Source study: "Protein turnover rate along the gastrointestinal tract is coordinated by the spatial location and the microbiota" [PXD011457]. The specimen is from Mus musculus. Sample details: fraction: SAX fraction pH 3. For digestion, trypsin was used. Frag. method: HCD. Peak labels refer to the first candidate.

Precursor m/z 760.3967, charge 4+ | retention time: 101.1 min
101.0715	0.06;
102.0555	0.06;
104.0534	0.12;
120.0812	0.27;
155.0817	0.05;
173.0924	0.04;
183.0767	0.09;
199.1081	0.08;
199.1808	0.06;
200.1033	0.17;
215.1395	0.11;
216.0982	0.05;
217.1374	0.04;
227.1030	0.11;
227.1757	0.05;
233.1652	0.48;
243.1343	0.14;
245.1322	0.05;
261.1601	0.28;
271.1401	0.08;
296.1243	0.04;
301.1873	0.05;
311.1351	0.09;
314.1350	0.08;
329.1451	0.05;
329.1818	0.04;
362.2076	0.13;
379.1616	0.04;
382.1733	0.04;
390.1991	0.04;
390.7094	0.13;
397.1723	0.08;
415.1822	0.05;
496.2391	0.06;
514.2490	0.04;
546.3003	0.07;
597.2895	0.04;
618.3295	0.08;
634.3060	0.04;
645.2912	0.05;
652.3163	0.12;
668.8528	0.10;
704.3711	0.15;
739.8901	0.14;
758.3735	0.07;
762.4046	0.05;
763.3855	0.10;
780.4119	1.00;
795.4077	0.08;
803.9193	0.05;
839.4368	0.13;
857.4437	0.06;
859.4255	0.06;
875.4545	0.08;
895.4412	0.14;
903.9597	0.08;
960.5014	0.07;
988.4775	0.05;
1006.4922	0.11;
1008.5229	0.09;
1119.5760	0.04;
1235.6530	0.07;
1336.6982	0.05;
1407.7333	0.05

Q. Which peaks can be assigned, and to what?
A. y3 (390.20); y4 (546.30); y6 (780.41); y6²⁺ (390.71); y7 (895.44); y8 (1008.52); y11 (1235.65); y11²⁺ (618.33); y12 (1336.70); y12²⁺ (668.85); y13 (1407.73); y13²⁺ (704.37); y14²⁺ (739.89); y15²⁺ (803.92); y16²⁺ (839.44); y17²⁺ (903.96); y18²⁺ (960.50); b2 (261.16); b3 (362.21); b8 (875.45); b9 (1006.49); b10 (1119.58); y6-H2O (762.40); y6-NH3 (763.39); y15-NH3²⁺ (795.41); b7-H2O (758.37); b8-H2O (857.44); b9-H2O (988.48); a2 (233.17); int. AT-H2O (155.08); int. AT (173.09); int. TP (199.11); int. LL-CO (199.18); int. AQ (200.10); int. IT (215.14); int. TGG (216.10); int. ML-CO (217.14); int. PE (227.10); int. LL (227.18); int. LE (243.13); int. ML (245.13); int. AQA (271.14); int. PES-H2O (296.12); int. EAQ-H2O (311.14); int. PES (314.14); int. EAQ (329.15); int. TGGI (329.18); int. TPES (415.18); int. PESTV (514.25); int. PHRNE (634.31); int. PESTVM (645.29); immonium Q (101.07); immonium E (102.06); immonium M (104.05); immonium F (120.08)

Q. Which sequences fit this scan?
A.
  FITPESTVMLLEAQAATGGIIDPHRNEK | 0.99

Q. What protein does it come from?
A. Desmoplakin (Dsp, E9Q557), residues 2051 to 2078.